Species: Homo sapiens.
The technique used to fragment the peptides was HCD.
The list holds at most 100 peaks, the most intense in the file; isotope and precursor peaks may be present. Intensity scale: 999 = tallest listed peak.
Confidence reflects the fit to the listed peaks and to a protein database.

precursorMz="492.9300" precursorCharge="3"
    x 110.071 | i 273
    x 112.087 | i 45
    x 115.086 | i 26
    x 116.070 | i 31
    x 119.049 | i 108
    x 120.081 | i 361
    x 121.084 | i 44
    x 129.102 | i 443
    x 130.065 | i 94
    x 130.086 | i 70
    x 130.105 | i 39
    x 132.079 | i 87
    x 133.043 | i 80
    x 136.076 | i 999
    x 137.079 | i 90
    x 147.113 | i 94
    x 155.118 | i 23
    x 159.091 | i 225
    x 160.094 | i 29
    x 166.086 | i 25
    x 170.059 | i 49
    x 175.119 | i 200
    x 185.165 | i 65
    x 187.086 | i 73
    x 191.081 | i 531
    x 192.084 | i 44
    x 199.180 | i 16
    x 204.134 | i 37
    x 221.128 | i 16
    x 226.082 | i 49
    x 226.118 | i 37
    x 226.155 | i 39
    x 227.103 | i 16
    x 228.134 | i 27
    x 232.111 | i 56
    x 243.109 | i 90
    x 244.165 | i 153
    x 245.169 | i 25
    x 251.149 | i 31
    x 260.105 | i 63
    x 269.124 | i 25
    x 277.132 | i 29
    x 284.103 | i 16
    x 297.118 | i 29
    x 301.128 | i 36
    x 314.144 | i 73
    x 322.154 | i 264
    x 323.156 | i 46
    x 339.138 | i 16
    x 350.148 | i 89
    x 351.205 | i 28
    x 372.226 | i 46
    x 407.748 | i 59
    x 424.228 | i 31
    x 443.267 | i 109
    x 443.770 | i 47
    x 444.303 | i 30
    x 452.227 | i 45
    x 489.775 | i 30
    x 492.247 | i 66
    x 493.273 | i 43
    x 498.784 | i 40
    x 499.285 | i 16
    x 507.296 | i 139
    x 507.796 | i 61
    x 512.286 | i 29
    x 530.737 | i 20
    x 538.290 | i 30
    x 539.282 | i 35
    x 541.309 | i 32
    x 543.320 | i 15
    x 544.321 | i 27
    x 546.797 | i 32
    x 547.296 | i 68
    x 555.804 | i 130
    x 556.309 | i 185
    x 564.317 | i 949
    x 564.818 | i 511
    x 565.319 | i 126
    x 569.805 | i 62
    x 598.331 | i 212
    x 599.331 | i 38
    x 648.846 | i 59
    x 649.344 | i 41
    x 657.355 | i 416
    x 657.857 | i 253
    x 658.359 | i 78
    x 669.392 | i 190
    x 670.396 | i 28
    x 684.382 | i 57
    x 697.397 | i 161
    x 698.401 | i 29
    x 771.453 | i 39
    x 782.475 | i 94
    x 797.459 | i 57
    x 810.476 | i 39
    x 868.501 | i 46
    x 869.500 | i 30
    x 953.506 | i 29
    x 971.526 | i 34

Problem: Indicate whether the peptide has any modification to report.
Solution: No.

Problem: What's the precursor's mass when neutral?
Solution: 1475.768 Da [(m/z − 1.00728) × 3].

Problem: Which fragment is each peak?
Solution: 175.12 y1, 444.30 y3, 351.21 y5²⁺, 407.75 y6²⁺, 443.27 y7²⁺, 507.30 y8²⁺, 564.32 y9²⁺, 657.36 y10²⁺, 350.15 b2, 684.38 y5-NH3, 797.46 y6-NH3, 868.50 y7-NH3, 498.78 y8-NH3²⁺, 555.80 y9-NH3²⁺, 648.85 y10-NH3²⁺, 322.15 a2, 243.11 internal NQ, 301.13 internal WN, 314.14 internal NQA, 112.09 immonium R-NH3, 136.08 immonium Y, 159.09 immonium W, 137.08 immonium Y iso1, 160.09 immonium W iso1, 323.16 a2 iso1, 443.77 y7²⁺ iso1, 499.29 y8-NH3²⁺ iso1, 507.80 y8²⁺ iso1, 564.82 y9²⁺ iso1, 565.32 y9²⁺ iso2, 649.34 y10-NH3²⁺ iso1, 657.86 y10²⁺ iso1, 658.36 y10²⁺ iso2, 869.50 y7-NH3 iso1

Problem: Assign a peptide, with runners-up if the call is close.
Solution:
1) YWNQALQELRR [firm]

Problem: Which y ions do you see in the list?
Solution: y1, y3, y5, y6, y7, y8, y9 and y10.

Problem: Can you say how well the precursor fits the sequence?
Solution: Theoretical m/z = 492.9284, thus error = +3.3 ppm.

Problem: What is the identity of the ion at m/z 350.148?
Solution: What appears at m/z 350.148 is b2, namely the first 2 residues (YW), charge 1+.

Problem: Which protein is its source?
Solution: Fibroblast growth factor-binding protein 2 (FGFBP2, Q9BYJ0), residues 91 to 101.